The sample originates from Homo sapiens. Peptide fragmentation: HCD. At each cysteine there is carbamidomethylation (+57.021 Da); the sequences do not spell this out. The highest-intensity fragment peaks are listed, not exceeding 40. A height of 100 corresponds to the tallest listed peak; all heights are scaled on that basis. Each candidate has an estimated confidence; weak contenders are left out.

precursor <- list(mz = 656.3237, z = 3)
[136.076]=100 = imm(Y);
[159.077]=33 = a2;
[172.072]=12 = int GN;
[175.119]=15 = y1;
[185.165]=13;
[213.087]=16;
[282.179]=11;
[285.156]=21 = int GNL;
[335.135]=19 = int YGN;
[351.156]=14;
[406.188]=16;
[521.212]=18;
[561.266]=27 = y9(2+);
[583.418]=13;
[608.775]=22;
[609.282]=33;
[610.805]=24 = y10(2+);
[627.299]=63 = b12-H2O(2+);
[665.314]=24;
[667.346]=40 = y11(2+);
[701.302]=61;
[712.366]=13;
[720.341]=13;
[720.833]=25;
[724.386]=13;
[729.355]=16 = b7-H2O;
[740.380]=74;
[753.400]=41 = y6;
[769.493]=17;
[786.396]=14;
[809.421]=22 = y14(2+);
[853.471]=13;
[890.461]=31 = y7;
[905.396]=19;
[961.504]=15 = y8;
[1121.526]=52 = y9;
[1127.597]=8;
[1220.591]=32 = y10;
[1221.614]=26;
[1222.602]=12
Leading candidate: DAYGNLLVCAHGFNFIR, 0.99
PTMs: only the fixed ones; Molecular formula: C89H131N25O24S; Calculated mass: 1965.9520 Da; Error: -1.4 ppm; Explained intensity: 54%; Bond coverage: 8 of 16; From protein: Cytosolic purine 5'-nucleotidase (NT5C2, P49902); Protein positions: 113-129; Organism: Homo sapiens; Measured neutral mass: 1965.949 Da; Order taken from the database: D1-Y3, G4-L6, G12-I16